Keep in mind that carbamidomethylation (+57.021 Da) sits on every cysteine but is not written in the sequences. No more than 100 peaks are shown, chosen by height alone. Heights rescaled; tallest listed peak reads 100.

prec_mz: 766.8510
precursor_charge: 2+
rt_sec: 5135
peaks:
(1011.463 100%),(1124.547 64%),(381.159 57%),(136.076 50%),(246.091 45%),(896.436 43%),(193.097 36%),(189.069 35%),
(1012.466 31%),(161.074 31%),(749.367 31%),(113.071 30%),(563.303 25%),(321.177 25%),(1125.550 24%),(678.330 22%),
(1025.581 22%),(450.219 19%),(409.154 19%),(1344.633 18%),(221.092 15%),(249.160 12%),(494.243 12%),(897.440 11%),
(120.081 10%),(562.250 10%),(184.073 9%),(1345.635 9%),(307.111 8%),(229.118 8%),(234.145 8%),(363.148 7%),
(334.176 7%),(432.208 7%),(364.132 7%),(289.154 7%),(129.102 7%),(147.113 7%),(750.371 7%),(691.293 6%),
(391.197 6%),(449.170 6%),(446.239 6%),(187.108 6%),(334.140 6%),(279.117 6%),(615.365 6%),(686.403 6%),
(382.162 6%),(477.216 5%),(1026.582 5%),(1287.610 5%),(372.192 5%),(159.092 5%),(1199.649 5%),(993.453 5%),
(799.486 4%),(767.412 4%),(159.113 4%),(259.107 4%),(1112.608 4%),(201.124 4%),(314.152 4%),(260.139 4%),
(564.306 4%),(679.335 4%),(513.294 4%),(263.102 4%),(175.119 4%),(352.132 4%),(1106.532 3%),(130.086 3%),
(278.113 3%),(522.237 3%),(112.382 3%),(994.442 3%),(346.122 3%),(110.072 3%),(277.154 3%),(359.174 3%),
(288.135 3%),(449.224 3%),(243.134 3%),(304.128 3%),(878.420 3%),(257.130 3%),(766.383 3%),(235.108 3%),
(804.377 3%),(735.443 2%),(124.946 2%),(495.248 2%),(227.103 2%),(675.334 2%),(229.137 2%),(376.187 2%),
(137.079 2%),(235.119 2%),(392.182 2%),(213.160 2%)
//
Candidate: GMGYIDFADLESSK
Probability correct: 99%
Other contenders: none close
Elemental formula: C67H101N15O24S; Monoisotopic mass: 1531.6865 Da; Intensity explained: 77%; Taxon: Phaffia rhodozyma; Neutral mass: 1531.687 Da; Order not shown by the fragments: G1-M2
Assigned peaks: 120.081 is F immonium; 129.102 is y(1)-H2O; 130.086 is y(1)-NH3; 136.076 is Y immonium; 137.079 is Y immonium iso1; 147.113 is y(1); 161.074 is a(2); 189.069 is b(2); 193.097 is int(GY-CO); 201.124 is int(ID-CO); 221.092 is int(GY); 229.118 is int(ID); 234.145 is y(2); 235.108 is int(DF-CO); 243.134 is int(LE); 246.091 is b(3); 249.160 is int(YI-CO); 263.102 is int(DF); 277.154 is int(YI); 321.177 is y(3); 334.140 is int(DFA); 334.176 is int(GYI); 352.132 is int(MGY); 376.187 is int(IDF); 381.159 is a(4); 382.162 is a(4) iso1; 392.182 is int(YID); 409.154 is b(4); 432.208 is y(4)-H2O; 450.219 is y(4); 494.243 is a(5); 495.248 is a(5) iso1; 522.237 is b(5); 563.303 is y(5); 564.306 is y(5) iso1; 678.330 is y(6); 679.335 is y(6) iso1; 749.367 is y(7); 750.371 is y(7) iso1; 878.420 is y(8)-H2O; 896.436 is y(8); 897.440 is y(8) iso1; 993.453 is y(9)-H2O; 994.442 is y(9)-NH3; 1011.463 is y(9); 1012.466 is y(9) iso1; 1106.532 is y(10)-H2O; 1124.547 is y(10); 1125.550 is y(10) iso1; 1287.610 is y(11); 1344.633 is y(12); 1345.635 is y(12) iso1

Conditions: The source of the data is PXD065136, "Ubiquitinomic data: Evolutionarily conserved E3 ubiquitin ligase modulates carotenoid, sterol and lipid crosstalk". Taxon: Phaffia rhodozyma. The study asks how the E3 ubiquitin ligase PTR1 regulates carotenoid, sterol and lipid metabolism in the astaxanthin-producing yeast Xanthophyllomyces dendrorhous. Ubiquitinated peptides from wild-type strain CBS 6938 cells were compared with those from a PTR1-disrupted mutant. The sample: strain: CBS 6938; material: cells; time: 12 h culture; extract: K-ε-GG ubiquitin remnant peptide enrichment. For digestion, trypsin was used. Fragmentation by HCD; spectra measured on Q Exactive HF-X.